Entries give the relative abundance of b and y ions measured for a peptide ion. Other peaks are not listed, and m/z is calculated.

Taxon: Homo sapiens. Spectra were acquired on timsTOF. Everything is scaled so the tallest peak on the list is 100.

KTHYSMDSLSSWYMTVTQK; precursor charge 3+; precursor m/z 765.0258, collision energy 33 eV
367.21 50 b3
376.22 47 y3
475.29 40 y4
528.76 66 y8++
532.25 84 b9++
576.34 61 y5
707.38 39 y6
712.32 60 b12++
715.85 100 y12++
748.34 58 b6
773.37 54 y13++
793.85 51 b13++
870.44 89 y7
950.40 8 b8
1056.52 41 y8
1143.55 22 y9
1230.58 63 y10
1237.55 52 b11

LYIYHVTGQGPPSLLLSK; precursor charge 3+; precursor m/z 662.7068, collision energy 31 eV
427.77 100 y8++
460.31 43 y4
566.79 80 b10++
573.40 32 y5
660.43 40 y6
690.36 45 b5
757.48 58 y7
789.43 17 b6
798.94 33 y15++
854.53 54 y8
855.48 66 y16++
890.48 44 b7
911.56 40 y9
937.01 36 y17++
947.50 42 b8
1132.58 30 b10
1197.68 40 y12

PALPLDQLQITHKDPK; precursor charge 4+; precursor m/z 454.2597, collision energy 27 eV
244.17 74 y2
282.18 83 b3
359.19 47 y3
379.23 51 b4
483.77 70 y8++
487.29 14 y4
492.32 31 b5
607.34 46 b6
624.35 100 y5
718.40 36 y12++
725.39 52 y6
838.48 44 y7
966.54 43 y8

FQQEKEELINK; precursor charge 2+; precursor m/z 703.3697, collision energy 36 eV
261.16 100 y2
276.13 51 b2
374.24 43 y3
487.32 35 y4
533.24 41 b4
616.37 43 y5
661.33 63 b5
745.41 64 y6
790.37 70 b6
873.50 41 y7
919.42 21 b7
1002.55 35 y8
1032.50 50 b8
1130.61 71 y9
1145.58 43 b9